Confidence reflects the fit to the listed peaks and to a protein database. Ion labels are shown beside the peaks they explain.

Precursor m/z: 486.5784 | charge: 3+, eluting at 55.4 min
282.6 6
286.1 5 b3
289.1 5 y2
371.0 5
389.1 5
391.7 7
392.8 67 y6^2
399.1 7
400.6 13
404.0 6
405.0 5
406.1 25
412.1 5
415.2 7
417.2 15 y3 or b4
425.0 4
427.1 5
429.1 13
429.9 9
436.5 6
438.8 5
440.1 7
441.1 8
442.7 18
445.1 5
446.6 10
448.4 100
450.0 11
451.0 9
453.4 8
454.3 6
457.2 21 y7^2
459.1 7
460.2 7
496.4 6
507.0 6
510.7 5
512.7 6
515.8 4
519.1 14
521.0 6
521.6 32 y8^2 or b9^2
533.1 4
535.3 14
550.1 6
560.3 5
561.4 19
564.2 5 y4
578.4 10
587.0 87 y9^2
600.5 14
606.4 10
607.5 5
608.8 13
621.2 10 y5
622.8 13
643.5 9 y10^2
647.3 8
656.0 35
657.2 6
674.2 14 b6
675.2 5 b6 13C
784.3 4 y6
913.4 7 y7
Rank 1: DGLMKEYGFKNR, probability 99%
Modified residues: none
Theoretical neutral mass: 1456.7133 Da
Mass error: +0.1 ppm
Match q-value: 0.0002
Residues whose order the peaks leave open: D1-G2, M4-K5, F9-K10, N11-R12

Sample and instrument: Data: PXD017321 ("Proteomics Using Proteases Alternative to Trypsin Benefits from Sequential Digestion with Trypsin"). The biological source of the sample is Schizosaccharomyces pombe OY26. The sample: strain: oy26; material: whole cell lysate; extract: in-gel digest with AspN. The proteins had been digested by Asp-N. Precursors were fragmented using CID; instrument: LTQ Orbitrap Elite. Fragments were measured at unit resolution, so match them within 0.5 m/z.